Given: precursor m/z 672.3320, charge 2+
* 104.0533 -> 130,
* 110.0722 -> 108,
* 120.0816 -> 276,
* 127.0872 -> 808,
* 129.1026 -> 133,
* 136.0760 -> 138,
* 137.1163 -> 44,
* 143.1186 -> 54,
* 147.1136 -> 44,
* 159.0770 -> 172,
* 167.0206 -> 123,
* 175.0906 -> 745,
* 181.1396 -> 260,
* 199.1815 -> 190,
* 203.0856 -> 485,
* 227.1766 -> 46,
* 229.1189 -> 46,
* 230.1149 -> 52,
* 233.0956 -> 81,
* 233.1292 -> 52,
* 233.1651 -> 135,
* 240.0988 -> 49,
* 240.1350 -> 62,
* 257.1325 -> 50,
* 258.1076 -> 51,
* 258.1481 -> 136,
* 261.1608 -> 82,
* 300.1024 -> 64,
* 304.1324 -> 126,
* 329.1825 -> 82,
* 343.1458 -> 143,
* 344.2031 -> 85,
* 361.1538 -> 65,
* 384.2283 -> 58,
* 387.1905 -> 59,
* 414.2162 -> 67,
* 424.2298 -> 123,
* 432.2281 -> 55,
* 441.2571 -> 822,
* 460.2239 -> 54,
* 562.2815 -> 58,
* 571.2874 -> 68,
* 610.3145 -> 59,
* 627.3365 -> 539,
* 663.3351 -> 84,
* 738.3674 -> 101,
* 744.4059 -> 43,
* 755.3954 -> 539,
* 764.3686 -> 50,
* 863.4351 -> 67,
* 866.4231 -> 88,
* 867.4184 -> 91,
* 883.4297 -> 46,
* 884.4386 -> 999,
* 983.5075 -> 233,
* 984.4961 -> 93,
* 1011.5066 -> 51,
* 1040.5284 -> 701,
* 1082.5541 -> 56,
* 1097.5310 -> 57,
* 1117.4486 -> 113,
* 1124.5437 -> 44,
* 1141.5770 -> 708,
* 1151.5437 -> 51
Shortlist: {"AMTGVEQWPYR(+6.02)": "99%"}
Mods: a heavy SILAC label on R11 | Elemental formula: C54[13C]6H88N16O17S | Calculated mass: 1342.6435 Da | Precursor error: +4.4 ppm | From protein: T-complex protein 1 subunit gamma (CCT3, P49368) | Residues: 428-438 | Protein's organism: Homo sapiens | Precursor neutral mass: 1342.649 Da | Order not fixed by the main ion series: A1-M2
Assigned peaks: y6 = 884.4386; y3 = 441.2571; a2 = 175.0906; y9 = 1141.5770; y8 = 1040.5284; y5 = 755.3954; y4 = 627.3365; b2 = 203.0856; y1 = 181.1396; y7 = 983.5075; internal TG = 159.0770; b4-H2O = 343.1458; immonium Y = 136.0760; internal TGV = 258.1481; immonium M = 104.0533; b3 = 304.1324; y3-NH3 = 424.2298; y5-NH3 = 738.3674; y6-NH3 = 867.4184; y6-H2O = 866.4231; y2 = 344.2031; internal MT = 233.0956; y9^2 = 571.2874; b4 = 361.1538; internal TGV-H2O = 240.1350; internal TGVE = 387.1905; y4-NH3 = 610.3145; y9-H2O^2 = 562.2815; a5 = 432.2281; b5 = 460.2239; internal EQ-CO = 230.1149; internal EQ = 258.1076; internal EQ-H2O = 240.0988; internal VE = 229.1189; y9-NH3 = 1124.5437

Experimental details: The sample was taken from Homo sapiens. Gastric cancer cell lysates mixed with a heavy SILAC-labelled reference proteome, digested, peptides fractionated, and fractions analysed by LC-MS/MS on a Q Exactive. Sample details: strain: SNU-16; material: cells; health: stomach cancer; fraction: fraction 6. The sample was digested using trypsin. Spectra were acquired by HCD fragmentation; the instrument was Q Exactive.